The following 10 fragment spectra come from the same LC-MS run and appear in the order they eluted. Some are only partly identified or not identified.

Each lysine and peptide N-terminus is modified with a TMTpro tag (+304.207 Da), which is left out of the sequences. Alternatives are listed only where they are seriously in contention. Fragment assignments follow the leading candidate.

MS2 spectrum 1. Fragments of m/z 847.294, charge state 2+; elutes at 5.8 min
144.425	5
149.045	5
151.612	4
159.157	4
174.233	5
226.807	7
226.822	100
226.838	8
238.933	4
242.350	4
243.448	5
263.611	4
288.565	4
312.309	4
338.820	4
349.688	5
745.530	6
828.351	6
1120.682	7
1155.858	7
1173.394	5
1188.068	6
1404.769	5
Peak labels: -
Proposed peptide: unidentified

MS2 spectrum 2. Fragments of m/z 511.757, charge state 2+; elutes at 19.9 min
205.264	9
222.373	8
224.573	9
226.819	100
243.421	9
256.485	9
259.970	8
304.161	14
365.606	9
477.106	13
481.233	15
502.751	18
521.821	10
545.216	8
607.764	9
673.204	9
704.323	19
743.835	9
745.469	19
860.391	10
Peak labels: -
Proposed peptide: no peptide assigned

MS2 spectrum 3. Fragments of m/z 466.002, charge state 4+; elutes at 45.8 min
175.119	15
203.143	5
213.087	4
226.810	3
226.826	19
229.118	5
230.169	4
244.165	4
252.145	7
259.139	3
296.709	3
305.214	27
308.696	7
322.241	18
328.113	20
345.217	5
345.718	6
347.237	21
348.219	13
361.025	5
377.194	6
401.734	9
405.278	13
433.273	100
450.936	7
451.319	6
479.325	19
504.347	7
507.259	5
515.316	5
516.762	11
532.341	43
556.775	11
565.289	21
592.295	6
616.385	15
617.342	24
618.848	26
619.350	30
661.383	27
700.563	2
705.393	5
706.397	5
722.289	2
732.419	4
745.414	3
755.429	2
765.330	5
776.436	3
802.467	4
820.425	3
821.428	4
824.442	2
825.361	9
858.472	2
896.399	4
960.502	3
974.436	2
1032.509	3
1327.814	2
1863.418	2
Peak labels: -
Proposed peptide: no confident match

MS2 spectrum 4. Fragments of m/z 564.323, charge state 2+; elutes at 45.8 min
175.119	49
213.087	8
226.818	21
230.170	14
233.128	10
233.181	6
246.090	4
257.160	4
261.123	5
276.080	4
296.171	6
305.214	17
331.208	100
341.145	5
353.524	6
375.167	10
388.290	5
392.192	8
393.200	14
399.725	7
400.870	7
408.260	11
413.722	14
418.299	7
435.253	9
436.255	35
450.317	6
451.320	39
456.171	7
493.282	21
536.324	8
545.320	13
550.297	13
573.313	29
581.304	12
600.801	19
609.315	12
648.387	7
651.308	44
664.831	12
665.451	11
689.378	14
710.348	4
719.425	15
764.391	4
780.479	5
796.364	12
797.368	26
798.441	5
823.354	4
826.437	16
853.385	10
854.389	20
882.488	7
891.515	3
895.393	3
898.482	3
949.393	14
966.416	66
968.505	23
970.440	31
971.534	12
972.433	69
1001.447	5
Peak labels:
  175.119 y1 +R
  581.304 y5
  710.348 y6 +E
  418.299 b1 +I
  648.387 b3 +ET
  719.425 b4 +A
  882.488 b5 +Y
  392.192 y3-17
  305.214 whole tag
Proposed peptide: IETAYAR
P(correct): 0.85
Matched intensity: 12%; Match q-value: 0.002; Protein: ABC transporter ATP-binding protein (Bd0995, Q6MP69); Residues: 585-591

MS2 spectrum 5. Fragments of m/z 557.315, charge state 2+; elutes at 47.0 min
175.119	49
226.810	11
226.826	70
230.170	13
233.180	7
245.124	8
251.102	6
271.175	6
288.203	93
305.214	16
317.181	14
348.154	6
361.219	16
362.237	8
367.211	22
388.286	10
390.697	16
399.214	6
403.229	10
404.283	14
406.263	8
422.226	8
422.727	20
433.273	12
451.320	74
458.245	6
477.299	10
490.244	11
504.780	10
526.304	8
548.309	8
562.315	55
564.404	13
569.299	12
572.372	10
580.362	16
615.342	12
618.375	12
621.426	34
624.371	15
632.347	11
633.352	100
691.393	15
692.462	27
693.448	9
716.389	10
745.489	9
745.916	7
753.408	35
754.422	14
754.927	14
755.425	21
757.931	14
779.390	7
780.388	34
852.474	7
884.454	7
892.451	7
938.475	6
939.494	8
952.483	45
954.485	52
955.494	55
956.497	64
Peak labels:
  175.119 y1 +R
  361.219 y3 +VS
  406.263 b1 +T
  477.299 b2 +A
  624.371 b3 +F
  753.408 b4 +E
  852.474 b5 +V
  939.494 b6 +S
  245.124 y2-17
  548.309 p-18^2
  305.214 whole tag
Proposed peptide: TAFEVSR
P(correct): 0.65

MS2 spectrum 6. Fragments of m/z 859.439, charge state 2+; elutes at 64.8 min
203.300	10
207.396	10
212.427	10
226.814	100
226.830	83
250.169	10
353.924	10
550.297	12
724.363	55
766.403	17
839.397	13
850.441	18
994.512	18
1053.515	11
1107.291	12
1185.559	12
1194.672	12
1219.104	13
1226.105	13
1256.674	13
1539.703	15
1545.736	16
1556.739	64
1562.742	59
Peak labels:
  550.297 y4
  724.363 y6 +SS
  839.397 y7 +D
  1053.515 y9 +TL
  766.403 b4
  994.512 b6 +LD
  850.441 p-18^2
Proposed peptide: MQTTLDSSFVER
P(correct): 0.85
Matched intensity: 24%; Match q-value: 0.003; Protein: Uncharacterized protein (Bd0155, Q6MRD3); Residues: 1-12

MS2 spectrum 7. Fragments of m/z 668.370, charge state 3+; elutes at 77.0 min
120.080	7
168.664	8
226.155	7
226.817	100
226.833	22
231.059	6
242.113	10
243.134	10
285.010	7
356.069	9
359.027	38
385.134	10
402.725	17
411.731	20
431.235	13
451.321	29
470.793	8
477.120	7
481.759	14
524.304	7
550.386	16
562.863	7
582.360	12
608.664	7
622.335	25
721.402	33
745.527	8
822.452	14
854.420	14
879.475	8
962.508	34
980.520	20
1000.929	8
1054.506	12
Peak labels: -
Proposed peptide: no peptide assigned

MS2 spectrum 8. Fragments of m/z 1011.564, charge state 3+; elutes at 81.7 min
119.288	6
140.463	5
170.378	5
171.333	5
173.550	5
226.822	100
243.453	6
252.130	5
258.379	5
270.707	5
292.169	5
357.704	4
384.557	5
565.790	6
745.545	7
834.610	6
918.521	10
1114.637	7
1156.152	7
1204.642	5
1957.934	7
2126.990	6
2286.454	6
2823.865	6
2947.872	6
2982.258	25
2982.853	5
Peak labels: -
Proposed peptide: unidentified

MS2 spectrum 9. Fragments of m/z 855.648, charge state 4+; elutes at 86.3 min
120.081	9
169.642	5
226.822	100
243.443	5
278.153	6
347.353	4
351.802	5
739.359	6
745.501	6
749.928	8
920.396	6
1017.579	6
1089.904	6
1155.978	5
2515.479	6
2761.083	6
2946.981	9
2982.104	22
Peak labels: -
Proposed peptide: no reliable match

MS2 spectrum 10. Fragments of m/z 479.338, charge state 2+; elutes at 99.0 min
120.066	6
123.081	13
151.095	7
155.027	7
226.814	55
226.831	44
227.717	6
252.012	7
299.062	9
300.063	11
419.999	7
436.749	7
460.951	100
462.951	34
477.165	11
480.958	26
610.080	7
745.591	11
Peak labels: -
Proposed peptide: no confident match

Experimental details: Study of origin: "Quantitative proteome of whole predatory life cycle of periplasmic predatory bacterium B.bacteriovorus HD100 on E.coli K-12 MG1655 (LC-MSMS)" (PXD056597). Organism(s): Bdellovibrio bacteriovorus HD100. Cell pellets boiled in SDS/DTT, SP3 cleanup, trypsin digestion, TMTpro 18-plex labelling with pooled reference, high-pH reversed-phase prefractionation into 9 pools, nano-LC C18 DDA on Orbitrap with HCD. Recorded for this sample: strain: HD100 and K-12 MG1655; material: cell pellet; genotype: wild type; medium: Ca/HEPES buffer. The protease here was trypsin. The instrument in this experiment was Orbitrap Fusion Lumos.